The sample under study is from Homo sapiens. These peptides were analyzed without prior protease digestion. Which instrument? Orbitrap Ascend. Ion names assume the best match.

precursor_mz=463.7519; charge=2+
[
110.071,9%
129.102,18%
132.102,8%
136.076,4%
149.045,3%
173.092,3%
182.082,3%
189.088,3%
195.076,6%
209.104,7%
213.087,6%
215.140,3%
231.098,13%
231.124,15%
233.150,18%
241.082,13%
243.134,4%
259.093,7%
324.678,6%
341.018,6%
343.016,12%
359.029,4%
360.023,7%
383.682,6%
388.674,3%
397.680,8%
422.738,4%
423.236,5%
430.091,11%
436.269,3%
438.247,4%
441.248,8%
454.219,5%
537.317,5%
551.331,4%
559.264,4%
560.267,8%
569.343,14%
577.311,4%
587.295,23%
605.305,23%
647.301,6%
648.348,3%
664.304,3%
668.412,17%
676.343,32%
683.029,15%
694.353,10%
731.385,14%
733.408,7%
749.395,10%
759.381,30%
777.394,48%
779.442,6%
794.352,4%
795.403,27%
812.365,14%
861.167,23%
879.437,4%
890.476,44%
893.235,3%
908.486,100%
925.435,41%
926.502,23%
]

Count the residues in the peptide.
Length: 8 residues.

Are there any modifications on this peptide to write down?
The answer is no.

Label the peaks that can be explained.
132.10  y1 +L
233.15  y2 +T
441.25  y4 +HA
569.34  y5 +K
668.41  y6 +V
259.09  b2 +EE
694.35  b6
795.40  b7 +T
215.14  y2-H2O
423.24  y4-H2O
551.33  y5-H2O
779.44  y7-H2O
241.08  b2-H2O
605.31  b5-H2O
676.34  b6-H2O
777.39  b7-H2O
231.10  a2
926.50  parent
436.27  int. VKHA
438.25  int. KHAT
110.07  imm(H)

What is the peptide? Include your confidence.
EEVKHATL
How sure: 0.99

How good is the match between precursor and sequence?
The calculated m/z equals 463.7507; accordingly, the error equals +2.5 ppm.